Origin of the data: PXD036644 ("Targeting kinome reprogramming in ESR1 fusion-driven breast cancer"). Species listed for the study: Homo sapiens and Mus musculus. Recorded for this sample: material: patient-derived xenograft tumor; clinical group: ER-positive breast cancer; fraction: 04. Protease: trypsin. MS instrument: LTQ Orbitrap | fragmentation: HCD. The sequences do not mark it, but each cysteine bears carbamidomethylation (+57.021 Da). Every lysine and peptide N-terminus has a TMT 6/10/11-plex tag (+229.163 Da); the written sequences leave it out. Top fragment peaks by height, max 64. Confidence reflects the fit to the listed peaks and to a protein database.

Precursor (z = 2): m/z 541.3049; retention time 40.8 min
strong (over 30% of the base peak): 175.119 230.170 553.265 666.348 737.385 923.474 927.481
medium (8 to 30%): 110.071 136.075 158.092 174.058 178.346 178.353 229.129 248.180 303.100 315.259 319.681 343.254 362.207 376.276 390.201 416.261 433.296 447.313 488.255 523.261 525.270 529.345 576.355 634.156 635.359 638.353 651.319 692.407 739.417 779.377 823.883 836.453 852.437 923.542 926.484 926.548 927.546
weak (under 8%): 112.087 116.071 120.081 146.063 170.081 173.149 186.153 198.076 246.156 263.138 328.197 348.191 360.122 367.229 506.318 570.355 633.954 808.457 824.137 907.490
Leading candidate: CYIAVAR
How sure: 99%
Elemental formula: C45[13C]4H81N12[15N]O12S; Theoretical neutral mass: 1080.5953 Da; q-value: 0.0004; Observed mass: 1080.595 Da; Specificity: one end was not made by the enzyme; Residues the ladder does not order: none
Peak identities: y1 at 175.119; y2 at 246.156; y4 at 416.261; y5 at 529.345; y6 at 692.407; b1 at 390.201; b2 at 553.265; b3 at 666.348; b4 at 737.385; b5 at 836.453; b6 at 907.490; y1-17 at 158.092; y2-17 at 229.129; y3-17 at 328.197; a1 at 362.207; a2 at 525.270; a3 at 638.353; a5 at 808.457; int(YIA) at 348.191; R-17 immonium at 112.087; Y immonium at 136.075; whole tag at 230.170